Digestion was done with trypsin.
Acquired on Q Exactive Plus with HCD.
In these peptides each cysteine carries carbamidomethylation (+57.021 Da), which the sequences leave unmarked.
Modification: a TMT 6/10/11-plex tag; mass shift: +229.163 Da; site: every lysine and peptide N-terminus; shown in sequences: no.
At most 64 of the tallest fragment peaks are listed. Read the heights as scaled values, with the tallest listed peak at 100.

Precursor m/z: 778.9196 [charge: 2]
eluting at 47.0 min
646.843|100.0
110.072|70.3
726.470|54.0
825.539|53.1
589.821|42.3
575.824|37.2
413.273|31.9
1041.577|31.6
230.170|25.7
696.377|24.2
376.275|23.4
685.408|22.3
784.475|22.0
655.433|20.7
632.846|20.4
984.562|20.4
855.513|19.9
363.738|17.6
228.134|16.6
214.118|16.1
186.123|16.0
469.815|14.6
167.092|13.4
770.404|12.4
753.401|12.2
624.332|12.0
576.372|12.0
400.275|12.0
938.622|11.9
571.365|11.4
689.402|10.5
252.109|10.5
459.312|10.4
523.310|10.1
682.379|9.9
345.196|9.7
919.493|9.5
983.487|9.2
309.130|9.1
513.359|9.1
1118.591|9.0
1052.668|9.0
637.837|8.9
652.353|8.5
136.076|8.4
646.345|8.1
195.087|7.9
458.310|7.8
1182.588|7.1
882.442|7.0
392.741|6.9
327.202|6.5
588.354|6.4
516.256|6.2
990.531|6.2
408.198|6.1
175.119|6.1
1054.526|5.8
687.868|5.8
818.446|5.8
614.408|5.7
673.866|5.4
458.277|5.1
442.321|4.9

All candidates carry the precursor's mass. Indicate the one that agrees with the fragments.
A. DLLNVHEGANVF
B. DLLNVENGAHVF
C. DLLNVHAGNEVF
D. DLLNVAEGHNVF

D, that is, DLLNVAEGHNVF.

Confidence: firm
Fragment ions: y4 at 516.256 | b1 at 345.196 | b2 at 458.277 | b3 at 571.365 | b4 at 685.408 | b5 at 784.475 | b6 at 855.513 | b7 at 984.562 | b8 at 1041.577 | b9++ at 589.821 | b10++ at 646.843 | b11++ at 696.377 | b10-H2O++ at 637.837 | b11-NH3++ at 687.868 | prec-NH3++ at 770.404 | GHN internal at 309.130 | LNV internal at 327.202 | GHNV internal at 408.198 | Imm-H at 110.072 | intact tag at 230.170
Probably mixed in: IVGGVAVINVGAATETEM(+15.99)K, charge 3, m/z 778.45; its peaks: y1 at 376.275 | b2 at 442.321 | y2 at 523.310 | y3 at 652.353 | b5 at 655.433 | b6 at 726.470 | y4 at 753.401 | b7 at 825.539 | y5 at 882.442 | b8 at 938.622 | y6 at 983.487 | b9 at 1052.668 | y7 at 1054.526 | y9 at 1182.588